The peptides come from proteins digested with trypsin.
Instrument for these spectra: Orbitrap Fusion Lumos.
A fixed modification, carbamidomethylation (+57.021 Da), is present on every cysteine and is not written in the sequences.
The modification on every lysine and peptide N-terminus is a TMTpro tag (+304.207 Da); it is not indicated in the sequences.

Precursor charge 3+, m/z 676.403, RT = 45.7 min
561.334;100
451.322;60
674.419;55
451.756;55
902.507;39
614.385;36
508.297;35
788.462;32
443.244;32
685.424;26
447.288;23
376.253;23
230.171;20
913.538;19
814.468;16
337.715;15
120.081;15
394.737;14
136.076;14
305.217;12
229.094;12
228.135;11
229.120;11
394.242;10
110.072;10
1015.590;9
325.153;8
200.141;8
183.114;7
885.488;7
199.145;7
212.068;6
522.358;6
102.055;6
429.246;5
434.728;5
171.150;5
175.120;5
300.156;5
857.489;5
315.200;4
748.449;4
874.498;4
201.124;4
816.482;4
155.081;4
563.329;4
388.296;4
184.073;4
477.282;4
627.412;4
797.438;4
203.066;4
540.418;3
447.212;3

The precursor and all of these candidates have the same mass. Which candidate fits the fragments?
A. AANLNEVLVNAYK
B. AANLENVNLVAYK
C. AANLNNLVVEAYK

Result: C, AANLNNLVVEAYK. In terms of matched b and y ions, the counts are 8 for A, 7 for B and 12 for C.

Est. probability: 0.99
Marked peaks: 102.055: imm E | 136.076: imm Y | 171.150: int. VV-CO | 199.145: int. VV | 200.141: int. NL-CO | 201.124: int. VE-CO | 228.135: int. NL | 229.094: int. NN | 229.120: int. VE | 300.156: int. VEA | 305.217: whole tag | 376.253: b1 | 447.288: b2 | 451.322: y1 | 561.334: b3 | 614.385: y2 | 674.419: b4 | 685.424: y3 | 788.462: b5 | 797.438: y4-NH3 | 814.468: y4 | 902.507: b6 | 913.538: y5 | 1015.590: b7